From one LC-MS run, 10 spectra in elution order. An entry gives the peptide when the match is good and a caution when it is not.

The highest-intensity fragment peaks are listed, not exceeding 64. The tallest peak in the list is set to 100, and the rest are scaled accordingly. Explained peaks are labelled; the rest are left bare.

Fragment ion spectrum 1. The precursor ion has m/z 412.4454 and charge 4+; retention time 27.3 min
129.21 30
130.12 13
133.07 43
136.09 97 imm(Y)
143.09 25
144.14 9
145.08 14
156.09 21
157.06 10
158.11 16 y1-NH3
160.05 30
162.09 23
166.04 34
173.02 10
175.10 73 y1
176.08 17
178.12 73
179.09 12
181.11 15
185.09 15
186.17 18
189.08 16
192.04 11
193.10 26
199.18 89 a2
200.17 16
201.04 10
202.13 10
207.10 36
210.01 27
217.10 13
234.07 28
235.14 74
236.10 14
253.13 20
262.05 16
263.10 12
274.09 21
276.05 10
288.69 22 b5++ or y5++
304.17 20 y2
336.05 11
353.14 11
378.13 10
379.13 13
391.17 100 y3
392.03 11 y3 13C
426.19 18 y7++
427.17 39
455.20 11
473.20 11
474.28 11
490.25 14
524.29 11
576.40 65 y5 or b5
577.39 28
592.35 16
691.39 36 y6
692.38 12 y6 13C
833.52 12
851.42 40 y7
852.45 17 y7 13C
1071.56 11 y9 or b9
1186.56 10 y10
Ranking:
* LIPHN(+0.98)GYC(+57.02)DGKSER: 0.90
Mass error: +0.4 ppm

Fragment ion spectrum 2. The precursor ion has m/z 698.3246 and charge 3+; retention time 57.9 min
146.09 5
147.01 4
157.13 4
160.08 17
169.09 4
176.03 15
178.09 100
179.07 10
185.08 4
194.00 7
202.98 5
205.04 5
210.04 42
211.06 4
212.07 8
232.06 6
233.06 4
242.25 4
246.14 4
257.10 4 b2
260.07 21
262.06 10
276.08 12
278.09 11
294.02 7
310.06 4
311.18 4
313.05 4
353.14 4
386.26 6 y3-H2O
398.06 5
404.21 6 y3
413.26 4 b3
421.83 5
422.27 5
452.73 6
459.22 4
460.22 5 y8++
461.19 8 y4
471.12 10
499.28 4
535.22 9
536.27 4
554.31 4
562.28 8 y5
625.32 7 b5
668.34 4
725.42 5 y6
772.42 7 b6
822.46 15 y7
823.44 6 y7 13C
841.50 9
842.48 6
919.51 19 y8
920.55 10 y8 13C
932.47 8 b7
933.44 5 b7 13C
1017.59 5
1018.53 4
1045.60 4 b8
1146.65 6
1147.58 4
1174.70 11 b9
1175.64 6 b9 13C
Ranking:
* (+57.02)-AQRPDFC(+57.02)LEPPYTGPC(+57.02)K: 0.70

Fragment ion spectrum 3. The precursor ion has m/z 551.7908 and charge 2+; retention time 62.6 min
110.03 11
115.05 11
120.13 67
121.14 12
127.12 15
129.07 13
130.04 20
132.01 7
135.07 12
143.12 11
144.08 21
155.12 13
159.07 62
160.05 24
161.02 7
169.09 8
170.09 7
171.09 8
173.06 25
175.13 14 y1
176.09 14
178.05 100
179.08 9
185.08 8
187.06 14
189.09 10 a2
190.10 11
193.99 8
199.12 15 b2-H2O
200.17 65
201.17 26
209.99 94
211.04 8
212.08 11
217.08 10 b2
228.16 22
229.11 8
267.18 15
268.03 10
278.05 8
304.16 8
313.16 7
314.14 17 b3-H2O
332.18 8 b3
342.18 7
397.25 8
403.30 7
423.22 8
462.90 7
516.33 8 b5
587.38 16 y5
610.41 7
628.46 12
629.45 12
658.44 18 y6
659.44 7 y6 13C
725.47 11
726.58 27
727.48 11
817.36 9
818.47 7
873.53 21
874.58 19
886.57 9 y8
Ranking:
* DTDLAVLAER: 0.85
Mass error: +0.4 ppm

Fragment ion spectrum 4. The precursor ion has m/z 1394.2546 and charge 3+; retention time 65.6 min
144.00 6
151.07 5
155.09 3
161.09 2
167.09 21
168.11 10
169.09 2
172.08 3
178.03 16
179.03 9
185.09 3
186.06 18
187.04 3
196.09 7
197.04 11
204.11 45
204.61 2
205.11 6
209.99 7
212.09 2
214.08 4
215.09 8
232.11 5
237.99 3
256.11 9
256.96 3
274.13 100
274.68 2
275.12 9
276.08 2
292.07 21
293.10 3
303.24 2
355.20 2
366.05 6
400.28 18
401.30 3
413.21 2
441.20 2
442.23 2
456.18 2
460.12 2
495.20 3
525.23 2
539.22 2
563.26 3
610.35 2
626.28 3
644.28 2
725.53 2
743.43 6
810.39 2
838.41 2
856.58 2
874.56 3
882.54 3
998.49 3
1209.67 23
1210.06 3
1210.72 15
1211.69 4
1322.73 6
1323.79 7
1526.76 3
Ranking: unidentified

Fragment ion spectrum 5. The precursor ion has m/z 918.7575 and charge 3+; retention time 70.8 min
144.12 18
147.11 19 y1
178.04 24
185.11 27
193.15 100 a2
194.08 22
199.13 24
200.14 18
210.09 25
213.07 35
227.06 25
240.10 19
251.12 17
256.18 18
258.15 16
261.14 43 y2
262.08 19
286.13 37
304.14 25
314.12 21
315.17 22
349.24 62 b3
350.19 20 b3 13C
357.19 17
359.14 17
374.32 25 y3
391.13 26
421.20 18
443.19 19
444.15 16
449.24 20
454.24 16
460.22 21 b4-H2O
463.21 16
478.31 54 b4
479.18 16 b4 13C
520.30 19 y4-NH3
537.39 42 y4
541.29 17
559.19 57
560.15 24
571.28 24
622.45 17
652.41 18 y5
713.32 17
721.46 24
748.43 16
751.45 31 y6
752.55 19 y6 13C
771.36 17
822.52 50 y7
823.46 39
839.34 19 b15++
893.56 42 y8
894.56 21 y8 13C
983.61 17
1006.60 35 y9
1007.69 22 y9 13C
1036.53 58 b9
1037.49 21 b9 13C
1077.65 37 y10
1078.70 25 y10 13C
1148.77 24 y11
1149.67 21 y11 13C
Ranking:
* GYKEPAC(+57.02)DDPDTEQAALAAVDYINK: 0.99
Mass error: +0.6 ppm

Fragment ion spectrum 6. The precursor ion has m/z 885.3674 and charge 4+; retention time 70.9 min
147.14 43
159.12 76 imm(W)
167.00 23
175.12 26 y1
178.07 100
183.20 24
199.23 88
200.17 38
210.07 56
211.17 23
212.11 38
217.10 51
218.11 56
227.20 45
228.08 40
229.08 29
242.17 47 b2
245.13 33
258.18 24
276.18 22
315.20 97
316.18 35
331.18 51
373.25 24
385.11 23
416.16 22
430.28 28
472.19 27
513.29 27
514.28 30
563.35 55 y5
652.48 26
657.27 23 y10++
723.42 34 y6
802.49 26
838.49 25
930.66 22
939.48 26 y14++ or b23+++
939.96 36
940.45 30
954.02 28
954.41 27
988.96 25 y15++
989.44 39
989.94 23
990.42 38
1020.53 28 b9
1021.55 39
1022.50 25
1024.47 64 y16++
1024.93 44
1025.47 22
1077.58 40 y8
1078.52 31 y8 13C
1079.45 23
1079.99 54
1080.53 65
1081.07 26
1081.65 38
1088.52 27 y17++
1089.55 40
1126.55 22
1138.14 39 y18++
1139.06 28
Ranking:
* LQSGAWGC(+57.02)C(+57.02)PFVQAVC(+57.02)C(+57.02)EDHVH(+57.02)C(+57.02)C(+57.02)PSGFR: 0.25
* LQSGAWGC(+57.02)C(+57.02)PFVQAVC(+57.02)C(+57.02)EDH(+57.02)VHC(+57.02)C(+57.02)PSGFR: 0.15
The peaks do not settle the modification site.

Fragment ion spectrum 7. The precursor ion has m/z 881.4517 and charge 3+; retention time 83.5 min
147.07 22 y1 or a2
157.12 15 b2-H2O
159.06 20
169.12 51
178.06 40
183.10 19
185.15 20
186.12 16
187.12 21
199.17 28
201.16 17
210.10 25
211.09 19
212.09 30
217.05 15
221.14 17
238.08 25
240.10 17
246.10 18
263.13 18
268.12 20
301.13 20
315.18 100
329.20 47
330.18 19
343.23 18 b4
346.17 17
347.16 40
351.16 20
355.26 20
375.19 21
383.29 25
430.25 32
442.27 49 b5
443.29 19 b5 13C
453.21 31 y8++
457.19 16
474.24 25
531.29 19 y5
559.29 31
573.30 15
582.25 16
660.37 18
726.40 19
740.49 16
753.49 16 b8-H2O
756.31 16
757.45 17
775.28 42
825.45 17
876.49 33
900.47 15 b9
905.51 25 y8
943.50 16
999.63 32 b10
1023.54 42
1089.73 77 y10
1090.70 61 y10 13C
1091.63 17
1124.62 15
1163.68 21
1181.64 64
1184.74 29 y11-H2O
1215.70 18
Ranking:
* SSPAVITDEVIPAC(+57.02)LPSPNYVVADK: 0.90
Mass error: +0.9 ppm

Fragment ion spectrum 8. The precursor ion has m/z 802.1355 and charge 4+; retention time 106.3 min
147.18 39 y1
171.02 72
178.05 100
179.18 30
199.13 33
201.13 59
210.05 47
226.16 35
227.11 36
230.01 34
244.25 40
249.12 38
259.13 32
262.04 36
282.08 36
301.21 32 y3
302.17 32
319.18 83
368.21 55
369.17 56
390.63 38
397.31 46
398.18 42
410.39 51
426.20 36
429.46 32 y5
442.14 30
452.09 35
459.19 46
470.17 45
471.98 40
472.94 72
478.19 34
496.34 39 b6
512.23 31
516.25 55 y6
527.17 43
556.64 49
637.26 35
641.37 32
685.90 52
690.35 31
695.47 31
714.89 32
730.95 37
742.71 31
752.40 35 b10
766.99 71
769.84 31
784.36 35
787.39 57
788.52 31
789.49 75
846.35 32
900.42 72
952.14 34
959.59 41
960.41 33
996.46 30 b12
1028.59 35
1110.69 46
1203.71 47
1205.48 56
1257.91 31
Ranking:
* (+43.01)-GSPGGPGAAGFPGGRGPPGPPGSNGNPGPPGSSGAPGK: 0.30

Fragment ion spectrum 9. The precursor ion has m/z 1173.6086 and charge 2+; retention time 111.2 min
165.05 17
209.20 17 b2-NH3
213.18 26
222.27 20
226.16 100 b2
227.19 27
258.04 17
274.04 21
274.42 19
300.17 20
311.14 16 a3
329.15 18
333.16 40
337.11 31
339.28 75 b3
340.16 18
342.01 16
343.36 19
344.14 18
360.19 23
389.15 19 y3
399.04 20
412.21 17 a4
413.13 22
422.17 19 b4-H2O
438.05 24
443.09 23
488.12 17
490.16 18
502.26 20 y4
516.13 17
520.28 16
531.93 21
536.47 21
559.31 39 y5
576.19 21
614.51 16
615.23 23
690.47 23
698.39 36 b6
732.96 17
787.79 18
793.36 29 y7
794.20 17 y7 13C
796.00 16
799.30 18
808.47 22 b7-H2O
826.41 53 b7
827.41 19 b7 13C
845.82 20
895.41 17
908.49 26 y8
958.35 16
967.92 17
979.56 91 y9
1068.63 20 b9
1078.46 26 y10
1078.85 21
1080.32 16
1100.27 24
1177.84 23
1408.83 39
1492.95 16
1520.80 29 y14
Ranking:
* PQITEEQLETVVADFSGLLEK: 0.99
Mass error: +1.0 ppm

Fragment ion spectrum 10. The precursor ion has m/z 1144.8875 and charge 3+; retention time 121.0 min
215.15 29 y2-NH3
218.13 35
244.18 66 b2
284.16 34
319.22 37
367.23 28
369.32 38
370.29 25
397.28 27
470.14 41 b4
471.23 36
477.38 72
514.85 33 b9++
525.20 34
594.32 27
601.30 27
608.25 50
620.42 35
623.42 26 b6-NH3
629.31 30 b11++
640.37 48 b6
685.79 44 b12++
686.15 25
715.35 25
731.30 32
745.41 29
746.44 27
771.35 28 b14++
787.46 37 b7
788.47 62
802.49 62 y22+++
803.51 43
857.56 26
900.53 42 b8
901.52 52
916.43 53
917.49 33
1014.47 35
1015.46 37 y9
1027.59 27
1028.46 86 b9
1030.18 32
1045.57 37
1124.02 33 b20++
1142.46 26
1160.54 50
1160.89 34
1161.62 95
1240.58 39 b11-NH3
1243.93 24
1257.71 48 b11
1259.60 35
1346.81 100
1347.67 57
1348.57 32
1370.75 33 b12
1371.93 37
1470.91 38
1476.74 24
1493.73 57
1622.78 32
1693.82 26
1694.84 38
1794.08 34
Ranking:
* KDPEGLFLQDNIVAEFSVDENGH(+57.02)MSATAKGR: 0.20
* KDPEGLFLQDNIVAEFSVDENGHM(+57.02)SATAKGR: 0.10
The peaks do not settle the modification site.

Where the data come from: Peptides were produced with trypsin as the protease. Fragmentation mode: HCD. Low-resolution MS/MS; allow 0.5 m/z on fragment masses.